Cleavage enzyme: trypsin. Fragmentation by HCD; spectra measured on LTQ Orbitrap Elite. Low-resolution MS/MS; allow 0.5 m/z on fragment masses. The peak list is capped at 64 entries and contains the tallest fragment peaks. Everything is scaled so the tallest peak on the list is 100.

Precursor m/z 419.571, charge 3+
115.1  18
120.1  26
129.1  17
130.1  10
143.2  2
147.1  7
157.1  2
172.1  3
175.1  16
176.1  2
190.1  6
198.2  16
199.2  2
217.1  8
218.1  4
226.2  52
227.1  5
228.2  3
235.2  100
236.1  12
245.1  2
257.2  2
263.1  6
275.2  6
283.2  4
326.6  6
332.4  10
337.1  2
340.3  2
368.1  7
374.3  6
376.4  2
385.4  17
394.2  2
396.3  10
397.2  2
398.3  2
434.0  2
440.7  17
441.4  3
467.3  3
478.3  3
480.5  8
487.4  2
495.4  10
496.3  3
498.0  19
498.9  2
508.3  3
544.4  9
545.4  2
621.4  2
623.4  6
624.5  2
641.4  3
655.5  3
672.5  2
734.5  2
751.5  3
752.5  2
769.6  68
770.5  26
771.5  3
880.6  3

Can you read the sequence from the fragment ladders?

The 3+ precursor ion, m/z 419.571, has neutral mass 1255.691 Da.

Take water plus a proton (19.018) as the start and read the y series from the C-terminus:
y1 147.1: +128.1 = K/Q
y2 275.2: +128.1 = K/Q
y3 374.3: +99.1 = V
y4 487.4: +113.1 = L/I
y5 544.4: +57.0 = G
y6 672.5: +128.1 = K/Q
y7 769.6: +97.1 = P
What is left from the last y ion to MH+: 487.1 = an unresolved gap

Reading, N- to C-terminus: (487.1 Da)P(K/Q)GLV(K/Q)(K/Q) (unresolved stretches are given as masses). Mass does not tell L from I, so L stands for either.

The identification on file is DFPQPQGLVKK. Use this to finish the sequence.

- DFPQ: calculated 487.207, observed 487.1
Whole peptide: calculated 1255.692 Da, measured 1255.691.

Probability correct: 0.99
Peak labels:
147.1: y1
275.2: y2
374.3: y3
487.4: y4
544.4: y5
672.5: y6
769.6: y7
385.4: y7^2
498.0: y9^2
332.4: y9^3
263.1: b2
129.1: y1-H2O
655.5: y6-NH3
880.6: y8-NH3
235.2: a2
120.1: Imm-F
545.4: y5 iso1
770.5: y7 iso1